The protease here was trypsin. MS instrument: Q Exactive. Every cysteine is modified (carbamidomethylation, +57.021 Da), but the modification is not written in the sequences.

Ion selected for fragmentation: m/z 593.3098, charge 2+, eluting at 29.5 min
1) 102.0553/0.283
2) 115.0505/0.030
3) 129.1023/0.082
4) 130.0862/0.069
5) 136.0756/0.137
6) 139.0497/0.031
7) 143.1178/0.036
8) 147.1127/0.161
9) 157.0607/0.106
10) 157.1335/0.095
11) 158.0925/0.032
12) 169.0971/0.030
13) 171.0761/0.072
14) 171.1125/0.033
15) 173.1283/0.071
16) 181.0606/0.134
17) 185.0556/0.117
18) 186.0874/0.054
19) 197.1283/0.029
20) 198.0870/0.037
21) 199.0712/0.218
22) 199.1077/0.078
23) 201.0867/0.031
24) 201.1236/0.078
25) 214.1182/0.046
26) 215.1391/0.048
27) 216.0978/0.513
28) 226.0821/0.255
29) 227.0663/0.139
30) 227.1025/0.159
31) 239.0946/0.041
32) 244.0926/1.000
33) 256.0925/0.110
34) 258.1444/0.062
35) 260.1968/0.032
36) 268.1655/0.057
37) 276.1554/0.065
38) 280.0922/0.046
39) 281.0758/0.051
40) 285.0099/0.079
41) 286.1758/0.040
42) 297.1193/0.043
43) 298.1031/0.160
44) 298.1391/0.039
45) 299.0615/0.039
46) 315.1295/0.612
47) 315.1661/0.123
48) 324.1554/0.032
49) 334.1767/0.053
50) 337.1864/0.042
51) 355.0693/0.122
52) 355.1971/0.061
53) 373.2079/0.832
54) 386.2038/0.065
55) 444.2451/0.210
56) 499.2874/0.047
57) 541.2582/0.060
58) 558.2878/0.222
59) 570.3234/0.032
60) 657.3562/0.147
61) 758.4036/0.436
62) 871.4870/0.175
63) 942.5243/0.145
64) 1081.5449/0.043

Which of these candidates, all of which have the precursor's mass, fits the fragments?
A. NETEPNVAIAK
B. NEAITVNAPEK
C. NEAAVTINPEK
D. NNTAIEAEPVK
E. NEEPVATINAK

B.

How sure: secure
Fragment matches: 102.0553 imm. E, 129.1023 y(1)-H2O+, 130.0862 y(1)-NH3+, 147.1127 y(1)+, 158.0925 NA-CO internal, 169.0971 AP internal, 173.1283 TV-CO internal, 186.0874 NA internal, 197.1283 IT-H2O internal, 199.1077 PE-CO internal, 201.0867 EA internal, 201.1236 TV internal, 214.1182 VN internal, 215.1391 IT internal, 216.0978 a(2)+, 226.0821 b(2)-H2O+, 227.0663 b(2)-NH3+, 227.1025 PE internal, 244.0926 b(2)+, 258.1444 y(2)-H2O+, 268.1655 AIT-H2O internal, 276.1554 y(2)+, 286.1758 AIT internal, 297.1193 b(3)-H2O+, 298.1031 b(3)-NH3+, 298.1391 APE internal, 315.1295 b(3)+, 315.1661 TVN internal, 355.1971 y(3)-H2O+, 373.2079 y(3)+, 386.2038 TVNA internal, 444.2451 y(4)+, 541.2582 y(5)-NH3+, 558.2878 y(5)+, 657.3562 y(6)+, 758.4036 y(7)+, 871.4870 y(8)+, 942.5243 y(9)+